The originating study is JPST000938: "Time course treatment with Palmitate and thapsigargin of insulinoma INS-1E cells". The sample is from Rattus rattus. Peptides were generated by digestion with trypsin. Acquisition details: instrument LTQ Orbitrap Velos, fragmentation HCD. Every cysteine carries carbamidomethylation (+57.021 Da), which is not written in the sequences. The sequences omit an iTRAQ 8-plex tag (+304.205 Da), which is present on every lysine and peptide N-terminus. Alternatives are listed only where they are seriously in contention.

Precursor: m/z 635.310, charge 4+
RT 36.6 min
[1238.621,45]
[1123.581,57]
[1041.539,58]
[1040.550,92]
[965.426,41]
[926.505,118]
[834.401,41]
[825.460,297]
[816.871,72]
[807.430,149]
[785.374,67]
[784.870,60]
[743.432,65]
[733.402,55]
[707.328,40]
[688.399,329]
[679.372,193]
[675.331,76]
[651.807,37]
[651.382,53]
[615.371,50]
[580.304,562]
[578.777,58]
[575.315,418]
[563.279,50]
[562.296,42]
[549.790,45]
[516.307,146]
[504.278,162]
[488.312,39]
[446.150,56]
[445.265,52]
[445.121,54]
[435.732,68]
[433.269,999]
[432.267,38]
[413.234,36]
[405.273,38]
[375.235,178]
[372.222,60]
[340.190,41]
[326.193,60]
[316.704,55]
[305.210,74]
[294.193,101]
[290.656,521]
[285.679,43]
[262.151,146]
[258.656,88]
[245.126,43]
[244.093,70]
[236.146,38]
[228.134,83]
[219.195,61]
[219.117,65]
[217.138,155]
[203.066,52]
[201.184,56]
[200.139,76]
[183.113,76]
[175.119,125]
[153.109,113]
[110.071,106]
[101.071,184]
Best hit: QM[Oxidation]VQVSDQDM[Oxidation]NTHLAEISR (confidence 99%)
Calculated monoisotopic mass: 2537.2157 Da; Matched intensity: 72%; Bonds covered: 15 of 18; Observed mass: 2537.211 Da; Residues the ladder does not order: S6-Q8, D9-M10
Annotated peaks:
175.119  y1
262.151  y2
375.235  y3
504.278  y4
575.315  y5
688.399  y6
825.460  y7
413.234  y7(2+)
926.505  y8
1040.550  y9
651.807  y11(2+)
816.871  y14(2+)
433.269  b1
580.304  b2
679.372  b3
807.430  b4
245.126  y2-NH3
1123.581  y10-CH4SO
1238.621  y11-CH4SO
707.328  y12-NH3(2+)
784.870  y14-CH4SO(2+)
516.307  b2-CH4SO
562.296  b2-H2O
563.279  b2-NH3
615.371  b3-CH4SO
743.432  b4-CH4SO
405.273  a1
651.382  a3
200.139  internal-VQ-CO
203.066  internal-SD
228.134  internal-VQ
244.093  internal-DQ
446.150  internal-SDQD
101.071  Q immonium
110.071  H immonium
305.210  whole tag
785.374  y14-CH4SO(2+) iso1
1041.539  y9 iso1